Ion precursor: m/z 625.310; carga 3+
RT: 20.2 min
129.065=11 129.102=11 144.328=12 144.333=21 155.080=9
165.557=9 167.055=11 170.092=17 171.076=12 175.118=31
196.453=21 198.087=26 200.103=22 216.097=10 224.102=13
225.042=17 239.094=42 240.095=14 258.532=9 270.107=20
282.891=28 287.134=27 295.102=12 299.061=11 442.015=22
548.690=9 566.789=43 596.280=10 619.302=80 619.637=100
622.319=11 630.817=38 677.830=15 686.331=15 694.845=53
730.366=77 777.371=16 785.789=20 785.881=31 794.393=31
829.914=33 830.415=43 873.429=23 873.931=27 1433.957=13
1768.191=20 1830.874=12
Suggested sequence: QSAQAQQSSLQQERER 0.99
Modified residues: none
Formula: C73H124N28O30
Share of listed intensity explained: 65%
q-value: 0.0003
Protein: Huntingtin-interacting protein 1-related protein (HIP1R, A0A671UVC0)
Protein positions: 586-601
Protein's organism: Sparus aurata
Precursor neutral mass: 1872.908 Da
Residues whose order the peaks leave open: S8-R14
Fragment matches: 175.118 = y1; 198.087 = b2-H2O; 200.103 = internal-AQ; 216.097 = b2; 270.107 = b3-NH3; 287.134 = b3; 566.789 = y9^2; 596.280 = b6-H2O; 619.302 = precursor-H2O^3; 619.637 = precursor-NH3^3; 630.817 = y10^2; 686.331 = y11-NH3^2; 694.845 = y11^2; 730.366 = y12^2; 777.371 = b14-NH3^2; 785.881 = b14^2; 794.393 = y13^2; 829.914 = y14^2; 830.415 = y14^2 M+1; 873.429 = y15^2; 873.931 = y15^2 M+1

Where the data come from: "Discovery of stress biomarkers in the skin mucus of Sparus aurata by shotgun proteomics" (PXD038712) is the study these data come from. Species: Sparus aurata. The sample: material: skin mucus; treatment: hypoxia. The enzyme used for digestion was trypsin. Data were collected on Q Exactive.